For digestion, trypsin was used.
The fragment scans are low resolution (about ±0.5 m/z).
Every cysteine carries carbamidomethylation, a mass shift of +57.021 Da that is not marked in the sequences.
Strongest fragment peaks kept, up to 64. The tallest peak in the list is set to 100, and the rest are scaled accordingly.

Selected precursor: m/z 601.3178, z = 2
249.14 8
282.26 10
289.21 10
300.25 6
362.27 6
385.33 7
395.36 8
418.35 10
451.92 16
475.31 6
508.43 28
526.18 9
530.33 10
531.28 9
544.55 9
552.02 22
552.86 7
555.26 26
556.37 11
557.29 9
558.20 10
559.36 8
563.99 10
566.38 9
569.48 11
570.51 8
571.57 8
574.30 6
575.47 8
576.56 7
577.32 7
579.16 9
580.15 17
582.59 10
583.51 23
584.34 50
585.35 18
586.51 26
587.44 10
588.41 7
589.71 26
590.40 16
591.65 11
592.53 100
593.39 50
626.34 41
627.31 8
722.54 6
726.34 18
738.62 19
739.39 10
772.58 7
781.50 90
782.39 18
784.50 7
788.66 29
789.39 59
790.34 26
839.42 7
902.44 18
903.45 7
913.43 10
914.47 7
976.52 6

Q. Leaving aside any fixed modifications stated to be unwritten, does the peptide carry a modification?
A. No.

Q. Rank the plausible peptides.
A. VSILYAHENR
Conf.: high
Not ruled out: nothing close

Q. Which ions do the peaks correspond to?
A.
y2 289.21
y3 418.35
y4 555.26
y5 626.34
y6 789.39
y7 902.44
y7^2 451.92
y8^2 508.43
y9^2 552.02
b3 300.25
b7 784.50
b8 913.43
b3-H2O 282.26
b5-H2O 558.20
a4 385.33
prec-H2O^2 592.53
y4 M+1 556.37
y5 M+1 627.31
y6 M+1 790.34
y7 M+1 903.45
b8 M+1 914.47